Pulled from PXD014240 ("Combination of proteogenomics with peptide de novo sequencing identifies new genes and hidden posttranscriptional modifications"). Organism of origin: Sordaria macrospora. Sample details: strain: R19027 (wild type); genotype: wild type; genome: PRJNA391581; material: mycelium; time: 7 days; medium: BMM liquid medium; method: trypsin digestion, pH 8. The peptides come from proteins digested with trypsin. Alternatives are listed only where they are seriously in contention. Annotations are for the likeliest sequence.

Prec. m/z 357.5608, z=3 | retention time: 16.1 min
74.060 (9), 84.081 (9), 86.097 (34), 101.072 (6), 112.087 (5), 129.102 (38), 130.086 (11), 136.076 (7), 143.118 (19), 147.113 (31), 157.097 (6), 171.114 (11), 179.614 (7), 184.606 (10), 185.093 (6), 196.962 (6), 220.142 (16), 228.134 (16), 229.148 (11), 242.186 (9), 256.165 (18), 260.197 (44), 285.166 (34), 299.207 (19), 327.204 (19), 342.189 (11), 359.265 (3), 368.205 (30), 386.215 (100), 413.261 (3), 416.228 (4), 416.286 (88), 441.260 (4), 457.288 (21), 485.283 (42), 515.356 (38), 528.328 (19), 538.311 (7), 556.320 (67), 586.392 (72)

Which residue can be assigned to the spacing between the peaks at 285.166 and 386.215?
The residue mass of threonine (T) is 101.048, which matches the gap of 101.049.

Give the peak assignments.
74.060 -> y1++; 84.081 -> immonium K-NH3; 86.097 -> immonium L/I; 101.072 -> immonium Q; 112.087 -> immonium R-NH3; 129.102 -> y1-H2O; 130.086 -> y1-NH3; 143.118 -> int(VA-CO); 147.113 -> y1; 157.097 -> int(VG); 171.114 -> int(VA); 184.606 -> b3-H2O++; 228.134 -> int(AVG); 242.186 -> y2-H2O; 256.165 -> int(VGV); 260.197 -> y2; 285.166 -> b2; 327.204 -> int(VAVG); 359.265 -> y3; 368.205 -> b3-H2O; 386.215 -> b3; 416.286 -> y4; 457.288 -> a4; 485.283 -> b4; 515.356 -> y5; 528.328 -> a5; 538.311 -> b5-H2O; 556.320 -> b5; 586.392 -> y6

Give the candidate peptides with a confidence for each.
{"RQTVAVGVIK": "firm, 99%"}

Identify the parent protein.
Elongation factor 1-alpha (TEF, Q09069), residues 429 to 438.

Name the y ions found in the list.
y1, y2, y3, y4, y5 and y6.

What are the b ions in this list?
b2, b3, b4 and b5.

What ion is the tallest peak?
Identity of m/z 386.215: b3 - the first 3 residues (RQT), charge 1+.